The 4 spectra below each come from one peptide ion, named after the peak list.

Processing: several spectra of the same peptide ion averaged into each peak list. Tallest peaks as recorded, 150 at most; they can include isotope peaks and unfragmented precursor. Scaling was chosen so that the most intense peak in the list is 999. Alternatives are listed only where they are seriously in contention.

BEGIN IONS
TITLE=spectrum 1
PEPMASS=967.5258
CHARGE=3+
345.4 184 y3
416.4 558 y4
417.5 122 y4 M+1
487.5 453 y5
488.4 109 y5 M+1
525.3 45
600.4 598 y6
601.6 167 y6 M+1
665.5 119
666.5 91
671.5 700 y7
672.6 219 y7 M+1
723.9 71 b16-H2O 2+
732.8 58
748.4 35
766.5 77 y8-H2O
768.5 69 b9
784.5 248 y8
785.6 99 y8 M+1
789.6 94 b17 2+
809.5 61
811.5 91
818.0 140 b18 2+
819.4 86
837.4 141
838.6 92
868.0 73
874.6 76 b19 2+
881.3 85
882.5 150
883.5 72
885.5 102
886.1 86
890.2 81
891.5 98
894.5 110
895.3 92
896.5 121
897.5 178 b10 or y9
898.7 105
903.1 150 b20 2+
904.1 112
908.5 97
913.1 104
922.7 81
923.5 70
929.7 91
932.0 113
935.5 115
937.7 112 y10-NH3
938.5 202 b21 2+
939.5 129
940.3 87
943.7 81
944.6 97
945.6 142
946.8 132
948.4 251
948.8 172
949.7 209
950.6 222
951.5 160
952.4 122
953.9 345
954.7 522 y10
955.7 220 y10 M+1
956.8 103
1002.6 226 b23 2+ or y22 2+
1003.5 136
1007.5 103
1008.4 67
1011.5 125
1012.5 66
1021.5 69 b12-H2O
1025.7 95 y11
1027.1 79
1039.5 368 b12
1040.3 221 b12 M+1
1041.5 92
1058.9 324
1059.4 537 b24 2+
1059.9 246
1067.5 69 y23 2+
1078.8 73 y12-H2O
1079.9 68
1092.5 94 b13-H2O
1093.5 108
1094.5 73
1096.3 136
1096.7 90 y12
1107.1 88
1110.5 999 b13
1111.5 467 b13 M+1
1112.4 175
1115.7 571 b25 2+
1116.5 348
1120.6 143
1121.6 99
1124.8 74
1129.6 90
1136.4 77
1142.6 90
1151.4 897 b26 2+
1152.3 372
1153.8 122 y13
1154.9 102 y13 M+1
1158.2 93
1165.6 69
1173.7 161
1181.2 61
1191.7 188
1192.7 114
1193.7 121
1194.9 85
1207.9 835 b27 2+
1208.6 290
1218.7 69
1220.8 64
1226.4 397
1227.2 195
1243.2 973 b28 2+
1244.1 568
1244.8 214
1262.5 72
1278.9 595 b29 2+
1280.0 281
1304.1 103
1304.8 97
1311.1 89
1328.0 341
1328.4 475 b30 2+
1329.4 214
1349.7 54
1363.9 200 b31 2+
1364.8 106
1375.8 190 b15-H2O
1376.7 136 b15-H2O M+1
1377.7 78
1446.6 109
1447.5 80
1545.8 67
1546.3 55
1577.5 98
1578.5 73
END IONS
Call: VEPGGGAAEEAAAPWALGLGAAGLLALAAVAR
Assignment confidence: high, 90%
Monoisotopic mass: 2899.5556 Da

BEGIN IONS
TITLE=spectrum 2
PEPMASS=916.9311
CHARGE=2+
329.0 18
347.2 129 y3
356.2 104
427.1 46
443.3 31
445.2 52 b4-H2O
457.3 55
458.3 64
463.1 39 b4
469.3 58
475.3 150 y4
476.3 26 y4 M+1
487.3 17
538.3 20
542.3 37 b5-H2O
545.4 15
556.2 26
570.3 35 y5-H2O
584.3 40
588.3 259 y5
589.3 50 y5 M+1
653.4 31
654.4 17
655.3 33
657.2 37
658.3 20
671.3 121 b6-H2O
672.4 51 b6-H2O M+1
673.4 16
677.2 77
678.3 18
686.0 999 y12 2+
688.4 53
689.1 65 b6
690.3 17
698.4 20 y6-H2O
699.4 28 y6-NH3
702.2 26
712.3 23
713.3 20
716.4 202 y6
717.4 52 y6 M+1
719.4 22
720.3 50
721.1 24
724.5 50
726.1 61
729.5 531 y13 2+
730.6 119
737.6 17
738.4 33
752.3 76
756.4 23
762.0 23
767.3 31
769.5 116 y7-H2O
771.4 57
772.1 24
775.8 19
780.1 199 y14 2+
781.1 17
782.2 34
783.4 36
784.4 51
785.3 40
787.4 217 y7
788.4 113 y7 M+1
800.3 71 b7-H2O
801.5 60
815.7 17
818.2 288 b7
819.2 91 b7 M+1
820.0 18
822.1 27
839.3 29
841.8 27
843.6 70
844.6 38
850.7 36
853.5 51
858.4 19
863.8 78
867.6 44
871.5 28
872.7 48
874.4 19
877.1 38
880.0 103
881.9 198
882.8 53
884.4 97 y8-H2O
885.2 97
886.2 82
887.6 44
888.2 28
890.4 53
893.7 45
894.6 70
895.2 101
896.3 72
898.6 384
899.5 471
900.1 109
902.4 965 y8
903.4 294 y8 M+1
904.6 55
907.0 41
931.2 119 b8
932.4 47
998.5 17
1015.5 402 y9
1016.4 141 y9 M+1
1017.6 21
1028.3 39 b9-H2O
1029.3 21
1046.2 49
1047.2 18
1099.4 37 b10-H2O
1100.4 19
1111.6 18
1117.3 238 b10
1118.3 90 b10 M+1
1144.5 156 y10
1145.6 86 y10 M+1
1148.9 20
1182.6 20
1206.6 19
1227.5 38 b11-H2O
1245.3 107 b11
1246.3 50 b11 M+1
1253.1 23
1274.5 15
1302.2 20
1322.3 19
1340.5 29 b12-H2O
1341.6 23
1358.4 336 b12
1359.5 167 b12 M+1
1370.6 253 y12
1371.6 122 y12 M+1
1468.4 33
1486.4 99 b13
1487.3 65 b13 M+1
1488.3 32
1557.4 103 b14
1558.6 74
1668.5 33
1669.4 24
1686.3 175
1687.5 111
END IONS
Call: Q(-17.03)YTSPEEIDAQLQAEK
Assignment confidence: very high, 99%
Monoisotopic mass: 1831.8476 Da

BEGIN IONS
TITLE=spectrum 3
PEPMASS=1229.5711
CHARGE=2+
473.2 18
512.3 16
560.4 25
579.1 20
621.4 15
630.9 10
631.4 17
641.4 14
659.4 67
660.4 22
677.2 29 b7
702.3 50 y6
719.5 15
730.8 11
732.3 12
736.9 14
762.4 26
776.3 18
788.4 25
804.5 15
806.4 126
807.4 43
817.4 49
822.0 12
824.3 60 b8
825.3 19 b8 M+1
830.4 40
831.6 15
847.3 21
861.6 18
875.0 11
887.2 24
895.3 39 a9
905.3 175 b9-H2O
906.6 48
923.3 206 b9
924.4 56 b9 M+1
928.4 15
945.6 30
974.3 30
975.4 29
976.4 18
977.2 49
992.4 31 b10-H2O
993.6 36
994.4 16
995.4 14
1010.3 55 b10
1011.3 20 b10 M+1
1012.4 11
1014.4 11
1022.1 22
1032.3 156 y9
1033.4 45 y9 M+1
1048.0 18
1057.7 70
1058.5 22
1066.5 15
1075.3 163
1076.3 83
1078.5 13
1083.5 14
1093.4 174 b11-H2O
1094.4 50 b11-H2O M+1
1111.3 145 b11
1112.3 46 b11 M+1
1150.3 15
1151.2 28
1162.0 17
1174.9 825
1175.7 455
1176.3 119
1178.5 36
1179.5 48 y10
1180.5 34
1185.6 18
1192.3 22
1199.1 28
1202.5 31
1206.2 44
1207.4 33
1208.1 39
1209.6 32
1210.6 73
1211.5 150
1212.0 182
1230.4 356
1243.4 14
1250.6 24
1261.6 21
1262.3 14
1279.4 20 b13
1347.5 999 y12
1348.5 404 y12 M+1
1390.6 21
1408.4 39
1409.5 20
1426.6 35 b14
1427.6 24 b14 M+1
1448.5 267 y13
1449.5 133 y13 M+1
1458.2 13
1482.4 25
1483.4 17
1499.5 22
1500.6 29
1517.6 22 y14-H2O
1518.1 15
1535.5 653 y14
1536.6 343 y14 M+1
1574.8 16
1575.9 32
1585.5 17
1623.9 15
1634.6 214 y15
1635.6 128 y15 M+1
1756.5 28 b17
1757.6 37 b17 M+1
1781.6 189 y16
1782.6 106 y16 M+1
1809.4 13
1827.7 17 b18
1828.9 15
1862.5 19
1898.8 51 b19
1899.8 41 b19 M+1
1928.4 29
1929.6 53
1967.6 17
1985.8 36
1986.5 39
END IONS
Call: TGWAGGFFVSTPAFSQDAASYYK
Assignment confidence: very high, 99%
Monoisotopic mass: 2457.1277 Da

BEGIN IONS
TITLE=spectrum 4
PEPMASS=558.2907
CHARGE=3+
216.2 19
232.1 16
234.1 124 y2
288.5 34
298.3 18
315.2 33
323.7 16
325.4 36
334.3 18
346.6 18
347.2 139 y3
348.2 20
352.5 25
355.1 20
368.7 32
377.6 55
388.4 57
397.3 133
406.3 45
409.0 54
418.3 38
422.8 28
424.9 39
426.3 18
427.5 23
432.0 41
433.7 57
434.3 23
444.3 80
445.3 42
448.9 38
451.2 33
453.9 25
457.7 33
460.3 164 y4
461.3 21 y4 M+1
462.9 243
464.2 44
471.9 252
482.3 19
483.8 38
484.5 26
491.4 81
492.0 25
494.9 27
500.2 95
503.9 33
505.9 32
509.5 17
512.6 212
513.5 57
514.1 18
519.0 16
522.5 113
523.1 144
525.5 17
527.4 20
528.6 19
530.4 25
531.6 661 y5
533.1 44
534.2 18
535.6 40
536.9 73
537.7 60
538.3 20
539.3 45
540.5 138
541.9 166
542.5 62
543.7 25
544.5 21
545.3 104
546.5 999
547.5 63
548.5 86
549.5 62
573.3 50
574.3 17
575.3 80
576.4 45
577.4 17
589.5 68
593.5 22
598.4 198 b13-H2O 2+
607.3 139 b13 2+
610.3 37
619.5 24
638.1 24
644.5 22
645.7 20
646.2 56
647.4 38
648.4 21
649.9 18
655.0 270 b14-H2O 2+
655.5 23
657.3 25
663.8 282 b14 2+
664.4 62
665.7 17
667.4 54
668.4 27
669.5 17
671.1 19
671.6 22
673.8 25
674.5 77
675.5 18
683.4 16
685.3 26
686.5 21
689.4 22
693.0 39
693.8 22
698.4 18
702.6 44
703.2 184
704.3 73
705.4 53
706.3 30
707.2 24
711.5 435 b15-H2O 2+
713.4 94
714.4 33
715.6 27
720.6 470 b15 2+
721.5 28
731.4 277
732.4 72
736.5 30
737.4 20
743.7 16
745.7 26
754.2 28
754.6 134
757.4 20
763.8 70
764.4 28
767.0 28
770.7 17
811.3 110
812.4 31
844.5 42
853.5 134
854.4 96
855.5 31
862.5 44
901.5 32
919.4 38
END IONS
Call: VGIPSDPSANM(+15.99)GALISK
Assignment confidence: high, 90%
Monoisotopic mass: 1671.8502 Da

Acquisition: Taxonomy: Rattus norvegicus. Fragment ions were generated by CID. MS2 resolution: low (0.5 m/z tolerance).